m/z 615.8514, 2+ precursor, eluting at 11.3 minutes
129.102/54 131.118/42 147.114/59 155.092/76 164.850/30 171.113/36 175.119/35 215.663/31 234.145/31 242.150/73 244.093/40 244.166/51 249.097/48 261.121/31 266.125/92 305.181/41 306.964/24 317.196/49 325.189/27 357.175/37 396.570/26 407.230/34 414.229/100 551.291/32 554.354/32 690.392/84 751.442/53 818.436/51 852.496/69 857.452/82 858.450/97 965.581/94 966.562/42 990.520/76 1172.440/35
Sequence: HQITPLHVASK (0.99)
PTMs: none
Theoretical neutral mass: 1229.6881 Da
Matched intensity: 40%
Cleavages seen: 8 of 10
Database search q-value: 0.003
Neutral mass: 1229.688 Da
Matched peaks:
129.102/54 [y1-H2O+] 131.118/42 [n/a] 147.114/59 [y1+] 155.092/76 [n/a] 164.850/30 [n/a] 171.113/36 [n/a] 175.119/35 [n/a] 215.663/31 [n/a] 234.145/31 [y2+] 242.150/73 [n/a] 244.093/40 [n/a] 244.166/51 [n/a] 249.097/48 [b2-NH3+] 261.121/31 [n/a] 266.125/92 [b2+] 305.181/41 [y3+] 306.964/24 [n/a] 317.196/49 [n/a] 325.189/27 [n/a] 357.175/37 [n/a] 396.570/26 [n/a] 407.230/34 [n/a] 414.229/100 [b7++] 551.291/32 [n/a] 554.354/32 [n/a] 690.392/84 [b6+] 751.442/53 [y7+] 818.436/51 [n/a] 852.496/69 [y8+] 857.452/82 [n/a] 858.450/97 [n/a] 965.581/94 [y9+] 966.562/42 [n/a] 990.520/76 [n/a] 1172.440/35 [n/a]

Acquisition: Digest: trypsin. The instrument in this experiment was Q Exactive HF.